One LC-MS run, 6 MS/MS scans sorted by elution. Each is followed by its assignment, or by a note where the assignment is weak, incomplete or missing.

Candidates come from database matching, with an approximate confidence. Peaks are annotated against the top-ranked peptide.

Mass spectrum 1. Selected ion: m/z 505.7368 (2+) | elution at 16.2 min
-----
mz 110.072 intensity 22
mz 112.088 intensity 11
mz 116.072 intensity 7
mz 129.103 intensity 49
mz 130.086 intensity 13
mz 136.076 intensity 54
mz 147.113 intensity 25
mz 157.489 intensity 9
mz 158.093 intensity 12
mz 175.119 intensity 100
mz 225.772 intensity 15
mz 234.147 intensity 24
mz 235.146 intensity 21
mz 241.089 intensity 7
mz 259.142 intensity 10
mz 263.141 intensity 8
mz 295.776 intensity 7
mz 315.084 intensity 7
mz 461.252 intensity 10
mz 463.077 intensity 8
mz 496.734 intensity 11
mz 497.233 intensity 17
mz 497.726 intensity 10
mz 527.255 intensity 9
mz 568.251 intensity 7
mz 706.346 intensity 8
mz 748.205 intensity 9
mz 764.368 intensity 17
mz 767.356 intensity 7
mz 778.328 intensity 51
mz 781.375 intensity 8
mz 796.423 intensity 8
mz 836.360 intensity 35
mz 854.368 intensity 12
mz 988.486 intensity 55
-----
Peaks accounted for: no assignments
Peptide candidates: unassigned

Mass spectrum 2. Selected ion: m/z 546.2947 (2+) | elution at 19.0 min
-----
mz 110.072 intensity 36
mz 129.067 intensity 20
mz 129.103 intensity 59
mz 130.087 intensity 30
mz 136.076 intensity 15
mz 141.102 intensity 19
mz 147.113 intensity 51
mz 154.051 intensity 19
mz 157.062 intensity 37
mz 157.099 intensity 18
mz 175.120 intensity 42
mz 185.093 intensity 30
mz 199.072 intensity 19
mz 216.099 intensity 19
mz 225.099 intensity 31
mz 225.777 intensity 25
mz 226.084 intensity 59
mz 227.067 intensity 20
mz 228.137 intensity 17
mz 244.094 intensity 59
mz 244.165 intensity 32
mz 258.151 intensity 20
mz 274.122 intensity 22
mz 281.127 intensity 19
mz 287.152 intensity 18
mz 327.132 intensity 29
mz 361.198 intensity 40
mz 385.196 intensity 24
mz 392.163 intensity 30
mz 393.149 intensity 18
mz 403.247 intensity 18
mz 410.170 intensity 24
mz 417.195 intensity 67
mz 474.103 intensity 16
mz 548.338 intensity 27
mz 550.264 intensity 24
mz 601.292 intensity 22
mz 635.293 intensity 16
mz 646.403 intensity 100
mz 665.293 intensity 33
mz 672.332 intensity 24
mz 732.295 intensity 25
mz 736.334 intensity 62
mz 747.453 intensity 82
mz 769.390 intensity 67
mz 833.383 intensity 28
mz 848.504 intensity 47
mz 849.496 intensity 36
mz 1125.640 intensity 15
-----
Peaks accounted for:
147.113  y1 +K
244.165  y2 +P
646.403  y5 +VFR
747.453  y6 +T
848.504  y7 +T
244.094  b2 +EN
129.103  y1-H2O
130.087  y1-NH3
226.084  b2-H2O
227.067  b2-NH3
327.132  b3-H2O
216.099  a2
403.247  internal VFR
Peptide candidates: {"ENTTVFRPK": "strong, 90%"}

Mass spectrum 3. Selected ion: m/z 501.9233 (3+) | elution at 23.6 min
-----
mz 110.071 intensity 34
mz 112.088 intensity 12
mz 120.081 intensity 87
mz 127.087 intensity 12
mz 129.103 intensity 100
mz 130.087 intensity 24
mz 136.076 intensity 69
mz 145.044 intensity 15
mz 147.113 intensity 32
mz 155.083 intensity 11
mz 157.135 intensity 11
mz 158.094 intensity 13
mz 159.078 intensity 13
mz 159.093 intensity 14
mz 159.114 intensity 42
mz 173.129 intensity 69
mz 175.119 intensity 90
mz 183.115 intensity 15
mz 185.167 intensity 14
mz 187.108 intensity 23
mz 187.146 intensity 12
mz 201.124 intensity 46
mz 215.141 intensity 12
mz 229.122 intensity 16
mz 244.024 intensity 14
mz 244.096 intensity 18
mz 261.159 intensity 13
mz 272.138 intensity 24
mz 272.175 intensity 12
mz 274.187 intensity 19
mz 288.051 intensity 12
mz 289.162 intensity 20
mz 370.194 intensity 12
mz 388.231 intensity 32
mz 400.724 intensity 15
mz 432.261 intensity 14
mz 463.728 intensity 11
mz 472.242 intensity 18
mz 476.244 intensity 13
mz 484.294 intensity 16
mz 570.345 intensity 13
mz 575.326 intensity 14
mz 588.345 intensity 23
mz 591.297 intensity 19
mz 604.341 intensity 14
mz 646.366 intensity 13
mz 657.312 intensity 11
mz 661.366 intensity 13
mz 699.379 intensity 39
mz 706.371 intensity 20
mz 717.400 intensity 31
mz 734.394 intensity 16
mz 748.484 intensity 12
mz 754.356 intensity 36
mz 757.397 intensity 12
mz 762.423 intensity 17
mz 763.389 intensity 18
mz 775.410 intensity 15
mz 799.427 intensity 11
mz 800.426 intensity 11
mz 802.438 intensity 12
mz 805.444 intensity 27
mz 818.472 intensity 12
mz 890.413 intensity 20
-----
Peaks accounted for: no assignments
Peptide candidates: no confident match

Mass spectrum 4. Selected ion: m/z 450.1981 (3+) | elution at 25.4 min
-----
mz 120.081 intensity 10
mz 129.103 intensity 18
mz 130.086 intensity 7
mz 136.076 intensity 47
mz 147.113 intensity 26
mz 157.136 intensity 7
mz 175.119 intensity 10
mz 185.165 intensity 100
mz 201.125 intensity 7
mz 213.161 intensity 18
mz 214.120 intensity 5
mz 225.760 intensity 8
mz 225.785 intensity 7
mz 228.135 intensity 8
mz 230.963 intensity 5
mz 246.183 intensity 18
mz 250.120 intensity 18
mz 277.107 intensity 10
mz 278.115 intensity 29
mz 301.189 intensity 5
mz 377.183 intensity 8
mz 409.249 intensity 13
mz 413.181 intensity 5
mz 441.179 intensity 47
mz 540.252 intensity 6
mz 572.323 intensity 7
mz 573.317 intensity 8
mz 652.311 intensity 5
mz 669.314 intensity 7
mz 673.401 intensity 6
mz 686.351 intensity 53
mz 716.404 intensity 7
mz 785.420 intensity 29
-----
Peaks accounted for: no assignments
Peptide candidates: unidentified

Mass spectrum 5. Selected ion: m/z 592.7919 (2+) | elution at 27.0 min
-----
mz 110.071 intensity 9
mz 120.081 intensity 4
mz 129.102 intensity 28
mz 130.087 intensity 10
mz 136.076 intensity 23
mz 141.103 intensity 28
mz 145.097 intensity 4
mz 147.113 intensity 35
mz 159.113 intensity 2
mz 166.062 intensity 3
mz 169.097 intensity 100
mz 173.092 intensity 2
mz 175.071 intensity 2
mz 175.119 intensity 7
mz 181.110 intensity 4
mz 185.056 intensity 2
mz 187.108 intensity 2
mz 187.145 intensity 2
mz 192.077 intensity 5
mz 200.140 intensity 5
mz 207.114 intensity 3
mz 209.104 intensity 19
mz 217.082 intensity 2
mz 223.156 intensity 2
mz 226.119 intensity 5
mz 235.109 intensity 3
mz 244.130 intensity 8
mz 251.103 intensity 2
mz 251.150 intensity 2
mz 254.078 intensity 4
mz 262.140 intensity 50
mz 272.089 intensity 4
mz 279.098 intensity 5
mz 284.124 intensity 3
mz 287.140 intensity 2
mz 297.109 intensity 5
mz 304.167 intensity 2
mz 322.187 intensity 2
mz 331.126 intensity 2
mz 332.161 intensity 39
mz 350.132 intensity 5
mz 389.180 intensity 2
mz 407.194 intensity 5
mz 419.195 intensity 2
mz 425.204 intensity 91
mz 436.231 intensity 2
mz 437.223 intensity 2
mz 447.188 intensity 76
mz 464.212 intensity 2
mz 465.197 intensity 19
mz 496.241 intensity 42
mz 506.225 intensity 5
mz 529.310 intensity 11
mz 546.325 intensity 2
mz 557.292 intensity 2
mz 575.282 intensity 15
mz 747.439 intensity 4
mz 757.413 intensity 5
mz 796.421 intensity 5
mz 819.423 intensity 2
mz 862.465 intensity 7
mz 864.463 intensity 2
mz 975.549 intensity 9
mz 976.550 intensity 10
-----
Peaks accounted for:
147.113  y1 +K
546.325  y6
796.421  y8 +SY
129.102  y1-H2O
130.087  y1-NH3
200.140  y2-H2O
185.056  b2-H2O
272.089  b3-H2O
175.071  a2
136.076  imm(Y)
Peptide candidates: {"DSSVSYASAVAK": "weak, 45%", "anything else": "weak, 55%"}

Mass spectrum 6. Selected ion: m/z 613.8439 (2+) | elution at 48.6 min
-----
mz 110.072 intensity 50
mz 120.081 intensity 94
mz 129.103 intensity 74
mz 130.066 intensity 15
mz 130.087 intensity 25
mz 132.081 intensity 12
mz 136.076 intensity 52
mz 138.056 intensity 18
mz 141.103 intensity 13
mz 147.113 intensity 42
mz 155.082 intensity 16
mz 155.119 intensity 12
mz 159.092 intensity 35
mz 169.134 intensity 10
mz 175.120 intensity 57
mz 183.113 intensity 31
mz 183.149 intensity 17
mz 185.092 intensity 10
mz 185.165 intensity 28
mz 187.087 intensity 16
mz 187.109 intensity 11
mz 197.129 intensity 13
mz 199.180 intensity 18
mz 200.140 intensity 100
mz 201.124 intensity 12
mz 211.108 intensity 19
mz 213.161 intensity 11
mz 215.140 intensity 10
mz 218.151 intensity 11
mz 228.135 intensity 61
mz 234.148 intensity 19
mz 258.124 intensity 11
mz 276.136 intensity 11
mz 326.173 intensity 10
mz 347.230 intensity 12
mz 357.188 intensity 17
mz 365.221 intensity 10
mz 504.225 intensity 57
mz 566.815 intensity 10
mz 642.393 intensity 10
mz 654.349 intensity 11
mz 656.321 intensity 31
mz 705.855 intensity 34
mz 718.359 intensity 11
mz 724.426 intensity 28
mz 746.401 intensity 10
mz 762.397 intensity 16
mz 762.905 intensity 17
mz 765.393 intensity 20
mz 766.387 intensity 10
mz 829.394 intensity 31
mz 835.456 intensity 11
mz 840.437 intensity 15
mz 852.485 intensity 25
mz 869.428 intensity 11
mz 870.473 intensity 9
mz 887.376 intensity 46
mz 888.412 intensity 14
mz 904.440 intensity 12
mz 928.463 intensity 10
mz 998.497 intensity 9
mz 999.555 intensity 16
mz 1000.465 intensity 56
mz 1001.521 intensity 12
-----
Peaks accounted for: no assignments
Peptide candidates: unidentified

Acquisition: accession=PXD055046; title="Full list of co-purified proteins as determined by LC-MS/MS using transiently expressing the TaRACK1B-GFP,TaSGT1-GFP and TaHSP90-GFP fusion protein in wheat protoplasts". The sample was obtained from Triticum aestivum. Protoplasts harvested 16 h after transfection, lysed, immunoprecipitated on beads, glycine elution; SDS lysis, overnight trypsin digestion, C18 desalting; nanoLC (Easy nLC) Q Exactive LC-MS/MS, data-dependent acquisition. Sample details: material: protoplasts; genotype: transient expression of TaSGT1-GFP; treatment: bait TaSGT1-GFP; time: 16 h after transfection; extract: immunoprecipitation eluate. Proteins were digested with trypsin. Fragmentation by HCD.